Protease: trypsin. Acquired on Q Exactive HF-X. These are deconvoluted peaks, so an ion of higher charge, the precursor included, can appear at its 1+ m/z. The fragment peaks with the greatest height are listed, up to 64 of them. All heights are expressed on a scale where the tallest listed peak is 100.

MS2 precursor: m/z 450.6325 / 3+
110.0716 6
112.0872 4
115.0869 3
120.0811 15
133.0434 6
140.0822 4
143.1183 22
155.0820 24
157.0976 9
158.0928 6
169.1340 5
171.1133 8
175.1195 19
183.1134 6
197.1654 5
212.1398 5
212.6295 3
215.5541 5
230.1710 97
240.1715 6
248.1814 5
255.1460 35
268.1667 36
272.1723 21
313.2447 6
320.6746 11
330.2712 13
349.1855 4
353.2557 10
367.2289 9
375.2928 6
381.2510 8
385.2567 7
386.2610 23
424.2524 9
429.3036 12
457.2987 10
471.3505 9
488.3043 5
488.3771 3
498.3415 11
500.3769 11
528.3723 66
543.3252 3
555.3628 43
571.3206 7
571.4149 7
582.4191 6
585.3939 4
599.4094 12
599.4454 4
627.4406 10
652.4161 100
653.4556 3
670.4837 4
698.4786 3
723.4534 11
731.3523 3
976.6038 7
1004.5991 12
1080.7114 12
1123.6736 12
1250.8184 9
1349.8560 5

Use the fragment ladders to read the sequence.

Precursor (3+) at m/z 450.6325: neutral mass 1348.876 Da.

y ladder from the C-terminus, baseline water + proton = 19.018:
y1 175.1195: +156.1017 = R
y2 272.1723: +97.0528 = P
y3 385.2567: +113.0844 = L/I
y4 498.3415: +113.0848 = L/I
y5 555.3628: +57.0213 = G
y6 652.4161: +97.0533 = P
y7 723.4534: +71.0373 = A
y8 1080.7114: +357.2580 = K(+229.16)
y10 1250.8184: +170.1070 = possibly A + V, or G + L/I
From the final y ion to the full peptide (MH+): 99.06 = V

b ladder from the N-terminus, baseline proton = 1.007:
b? 157.0976: +156.0903 = possibly R, or G + V
b? 627.4406: +470.3430 = possibly K(+229.16) + L/I
b? 698.4786: +71.0380 = A

b 157.0976 plus y 1250.8184 differs from the neutral mass plus two protons by 57.03 = G
b 157.0976 plus y 1080.7114 differs from the neutral mass plus two protons by 113.08 = L/I

Peptide match VGLK(tmt)APGIIPR; calc. mass 1348.876 Da. These steps cannot tell L from I.

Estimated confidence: 99%
Peak labels: 652.4161 = y6 | 230.1710 = intact tag | 528.3723 = int. GLK(tmt) | 555.3628 = y5 | 268.1667 = int. PGI | 255.1460 = y2-NH3 | 272.1723 = y2 | 175.1195 = y1 | 599.4094 = int. GLK(tmt)A | 1080.7114 = y8 | 498.3415 = y4 | 723.4534 = y7 | 627.4406 = b4 | 157.0976 = b2 | 1250.8184 = y10 | 381.2510 = int. PGII | 385.2567 = y3 | 158.0928 = y1-NH3 | 112.0872 = imm. R-NH3 | 599.4454 = a4 | 670.4837 = a5 | 698.4786 = b5